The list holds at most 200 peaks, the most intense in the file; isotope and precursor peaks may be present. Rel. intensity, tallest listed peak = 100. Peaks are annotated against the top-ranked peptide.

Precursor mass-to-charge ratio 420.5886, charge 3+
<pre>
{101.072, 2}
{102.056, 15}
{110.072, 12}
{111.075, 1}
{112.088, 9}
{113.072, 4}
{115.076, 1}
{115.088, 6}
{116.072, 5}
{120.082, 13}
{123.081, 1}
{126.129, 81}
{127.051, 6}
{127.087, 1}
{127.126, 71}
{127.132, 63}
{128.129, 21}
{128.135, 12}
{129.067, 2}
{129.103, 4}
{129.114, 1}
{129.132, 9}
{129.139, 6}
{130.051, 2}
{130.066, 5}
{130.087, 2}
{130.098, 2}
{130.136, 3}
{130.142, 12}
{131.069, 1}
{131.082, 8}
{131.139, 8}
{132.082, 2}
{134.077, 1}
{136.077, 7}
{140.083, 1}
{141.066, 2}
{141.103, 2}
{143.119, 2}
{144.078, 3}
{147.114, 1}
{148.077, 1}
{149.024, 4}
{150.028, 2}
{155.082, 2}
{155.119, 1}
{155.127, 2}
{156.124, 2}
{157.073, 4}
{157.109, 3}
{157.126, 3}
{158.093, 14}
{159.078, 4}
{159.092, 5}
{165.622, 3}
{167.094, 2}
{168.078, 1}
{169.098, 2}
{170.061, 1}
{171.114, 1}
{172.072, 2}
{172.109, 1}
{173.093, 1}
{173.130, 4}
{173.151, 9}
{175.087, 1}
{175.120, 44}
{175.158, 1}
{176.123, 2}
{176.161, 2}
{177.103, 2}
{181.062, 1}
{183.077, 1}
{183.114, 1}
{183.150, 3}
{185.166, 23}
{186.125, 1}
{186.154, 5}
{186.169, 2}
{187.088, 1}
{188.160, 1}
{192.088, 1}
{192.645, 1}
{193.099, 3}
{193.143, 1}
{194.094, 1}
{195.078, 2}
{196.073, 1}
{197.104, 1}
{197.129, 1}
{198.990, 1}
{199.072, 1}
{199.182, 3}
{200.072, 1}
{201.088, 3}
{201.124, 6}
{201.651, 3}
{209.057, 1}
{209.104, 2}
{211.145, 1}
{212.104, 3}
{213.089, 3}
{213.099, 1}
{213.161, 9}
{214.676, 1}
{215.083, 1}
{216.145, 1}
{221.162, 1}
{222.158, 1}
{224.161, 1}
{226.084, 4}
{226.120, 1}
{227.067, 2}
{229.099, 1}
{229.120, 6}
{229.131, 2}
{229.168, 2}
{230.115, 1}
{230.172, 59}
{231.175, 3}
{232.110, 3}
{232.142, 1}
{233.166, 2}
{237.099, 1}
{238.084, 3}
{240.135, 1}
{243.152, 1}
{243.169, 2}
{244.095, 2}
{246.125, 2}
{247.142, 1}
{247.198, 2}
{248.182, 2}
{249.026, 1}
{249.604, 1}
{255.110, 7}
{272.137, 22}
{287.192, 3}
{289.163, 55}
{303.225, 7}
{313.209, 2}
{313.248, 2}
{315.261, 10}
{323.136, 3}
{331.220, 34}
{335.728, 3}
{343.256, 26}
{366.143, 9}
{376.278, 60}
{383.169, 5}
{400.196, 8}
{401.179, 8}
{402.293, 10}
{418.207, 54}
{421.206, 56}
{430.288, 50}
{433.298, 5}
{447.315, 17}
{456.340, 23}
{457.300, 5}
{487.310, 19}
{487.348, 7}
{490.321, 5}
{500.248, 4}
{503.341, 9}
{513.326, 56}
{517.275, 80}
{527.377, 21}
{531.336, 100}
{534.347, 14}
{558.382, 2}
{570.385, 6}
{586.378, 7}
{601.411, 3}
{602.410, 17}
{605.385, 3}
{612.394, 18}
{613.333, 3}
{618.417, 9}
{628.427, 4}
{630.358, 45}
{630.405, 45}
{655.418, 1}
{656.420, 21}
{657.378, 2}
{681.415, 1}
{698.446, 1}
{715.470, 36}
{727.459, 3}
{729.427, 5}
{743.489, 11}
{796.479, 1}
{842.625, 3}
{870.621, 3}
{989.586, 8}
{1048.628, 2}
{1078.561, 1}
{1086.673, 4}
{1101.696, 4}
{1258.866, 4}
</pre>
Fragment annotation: y1 +R at 175.120 | y2 +N at 289.163 | y3 +E at 418.207 | y4 +V at 517.275 | y5 +L at 630.358 | y6 +V at 729.427 | b1 +(tmt)-T at 331.220 | b2 +V at 430.288 | b3 +T at 531.336 | b4 +V at 630.405 | b5 +L at 743.489 | y1-H2O at 157.109 | y1-NH3 at 158.093 | y2-NH3 at 272.137 | y3-H2O at 400.196 | y3-NH3 at 401.179 | y4-NH3 at 500.248 | y5-NH3 at 613.333 | b3-H2O at 513.326 | b4-H2O at 612.394 | a1 at 303.225 | a2 at 402.293 | a3 at 503.341 | a4 at 602.410 | int(VT-CO) at 173.130 | int(VT-H2O) at 183.114 | int(VL-CO) at 185.166 | int(VT) at 201.124 | int(VL) at 213.161 | int(EN-H2O) at 226.084 | int(VE) at 229.120 | int(EN) at 244.095 | Imm-E at 102.056 | Imm-R-NH3 at 112.088 | Imm-R at 129.114 | cleaved tag at 230.172 | reporter ion at 126.129 | reporter ion at 127.126 | reporter ion at 127.132 | reporter ion at 128.129 | reporter ion at 128.135 | reporter ion at 129.132 | reporter ion at 129.139 | reporter ion at 130.136 | reporter ion at 130.142 | reporter ion at 131.139 | y1 iso1 at 176.123 | int(VL-CO) iso1 at 186.169 | cleaved tag iso1 at 231.175
Candidate: (tmt)-TVTVLVENR (firm, 99%)
Elemental formula: C52[13C]4H99N14[15N]O17
Error: -0.7 ppm
Share of listed intensity explained: 63%
Protein: Small ribosomal subunit protein uS17 (rpsQ, Q0K628)

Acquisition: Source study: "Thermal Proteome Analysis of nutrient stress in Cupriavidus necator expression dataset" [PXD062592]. Sampled organism(s): Cupriavidus necator H16. Sample conditions: strain: H16; material: cells. The proteins had been digested by trypsin. The experiment used Q Exactive as its mass spectrometer. The software merged each recognised isotope cluster into one peak at charge 1.